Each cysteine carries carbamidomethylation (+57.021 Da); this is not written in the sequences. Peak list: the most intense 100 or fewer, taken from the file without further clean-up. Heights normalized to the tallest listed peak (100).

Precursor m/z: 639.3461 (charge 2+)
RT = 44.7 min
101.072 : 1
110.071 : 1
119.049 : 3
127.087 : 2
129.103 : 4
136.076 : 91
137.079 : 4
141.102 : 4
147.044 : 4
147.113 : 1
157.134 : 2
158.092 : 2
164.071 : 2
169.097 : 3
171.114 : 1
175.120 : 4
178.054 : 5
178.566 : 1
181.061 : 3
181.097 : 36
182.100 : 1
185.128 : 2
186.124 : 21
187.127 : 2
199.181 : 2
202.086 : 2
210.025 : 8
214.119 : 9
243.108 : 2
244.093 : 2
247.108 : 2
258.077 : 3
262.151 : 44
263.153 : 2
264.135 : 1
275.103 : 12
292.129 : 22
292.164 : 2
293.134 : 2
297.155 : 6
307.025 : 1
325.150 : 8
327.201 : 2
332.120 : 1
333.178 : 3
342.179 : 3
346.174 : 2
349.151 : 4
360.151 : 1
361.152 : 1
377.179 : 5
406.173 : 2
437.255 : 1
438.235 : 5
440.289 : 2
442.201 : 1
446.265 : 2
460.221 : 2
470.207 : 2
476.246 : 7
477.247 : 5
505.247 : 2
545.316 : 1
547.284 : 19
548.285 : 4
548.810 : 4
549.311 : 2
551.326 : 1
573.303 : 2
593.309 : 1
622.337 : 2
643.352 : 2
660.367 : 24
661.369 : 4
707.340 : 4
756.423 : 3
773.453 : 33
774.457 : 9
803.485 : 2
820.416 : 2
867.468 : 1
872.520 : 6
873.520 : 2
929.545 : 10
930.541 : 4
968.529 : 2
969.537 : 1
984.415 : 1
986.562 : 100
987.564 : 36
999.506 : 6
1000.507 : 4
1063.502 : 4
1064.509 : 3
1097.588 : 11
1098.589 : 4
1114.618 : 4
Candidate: YQGGVLLAVDSR (firm, 99%)
Precursor mass error: +0.1 ppm
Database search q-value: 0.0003
Order not shown by the fragments: none
What each peak is: 986.562 (y10) | 136.076 (imm Y) | 262.151 (y2) | 987.564 (y10 isotope) | 773.453 (y7) | 660.367 (y6) | 292.129 (b2) | 547.284 (y5) | 275.103 (b2-NH3) | 1097.588 (y11-NH3) | 929.545 (y9) | 774.457 (y7 isotope) | 214.119 (int. GGV) | 476.246 (y4) | 872.520 (y8) | 999.506 (b10-NH3) | 377.179 (y3) | 661.369 (y6 isotope) | 930.541 (y9 isotope) | 175.120 (y1) | 137.079 (imm Y isotope) | 349.151 (b3) | 548.285 (y5 isotope) | 1000.507 (b10-NH3 isotope) | 548.810 (y11-H2O++) | 1114.618 (y11) | 1098.589 (y11-NH3 isotope) | 756.423 (y7-NH3) | 342.179 (int. QGGV) | 243.108 (int. QGG) | 263.153 (y2 isotope) | 157.134 (int. LA-CO) | 406.173 (b4) | 549.311 (y11-H2O++ isotope) | 158.092 (y1-NH3) | 327.201 (int. GGVL) | 185.128 (int. LA) | 293.134 (b2 isotope) | 873.520 (y8 isotope) | 101.072 (imm Q) | 264.135 (a2) | 360.151 (y3-NH3) | 171.114 (int. AV)

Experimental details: The proteins had been digested by trypsin. Instrument: Q Exactive (fragmentation by HCD).